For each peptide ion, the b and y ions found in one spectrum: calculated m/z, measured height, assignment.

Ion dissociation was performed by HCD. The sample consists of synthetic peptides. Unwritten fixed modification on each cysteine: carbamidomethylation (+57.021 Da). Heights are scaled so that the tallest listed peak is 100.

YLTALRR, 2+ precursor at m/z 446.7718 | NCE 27
m=175.119;h=89 = y1
m=258.174;h=6 = y4 2+
m=277.155;h=57 = b2
m=308.698;h=46 = y5 2+
m=331.220;h=6 = y2
m=365.240;h=39 = y6 2+
m=378.202;h=11 = b3
m=444.304;h=13 = y3
m=449.239;h=6 = b4
m=515.341;h=24 = y4
m=562.324;h=2 = b5
m=616.389;h=100 = y5
m=718.425;h=51 = b6
m=729.473;h=13 = y6

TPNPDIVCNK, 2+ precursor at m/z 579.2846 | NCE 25
m=199.108;h=67 = b2
m=261.156;h=8 = y2
m=313.151;h=17 = b3
m=421.186;h=25 = y3
m=423.213;h=33 = y7 2+
m=480.234;h=67 = y8 2+
m=520.255;h=25 = y4
m=528.761;h=92 = y9 2+
m=633.339;h=17 = y5
m=737.383;h=8 = b7
m=748.366;h=8 = y6
m=845.419;h=100 = y7
m=959.461;h=33 = y8

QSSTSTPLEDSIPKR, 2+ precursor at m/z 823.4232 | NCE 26
m=175.119;h=10 = y1
m=216.098;h=12 = b2
m=400.267;h=44 = y3
m=404.178;h=5 = b4
m=491.210;h=3 = b5
m=527.798;h=16 = y9 2+
m=578.322;h=5 = y10 2+
m=592.257;h=6 = b6
m=600.383;h=15 = y5
m=672.362;h=7 = y12 2+
m=715.410;h=14 = y6
m=715.878;h=14 = y13 2+
m=759.394;h=7 = y14 2+
m=844.452;h=8 = y7
m=957.536;h=5 = y8
m=1046.464;h=4 = b10
m=1054.589;h=100 = y9
m=1155.637;h=18 = y10
m=1242.669;h=18 = y11
m=1343.717;h=6 = y12
m=1430.749;h=11 = y13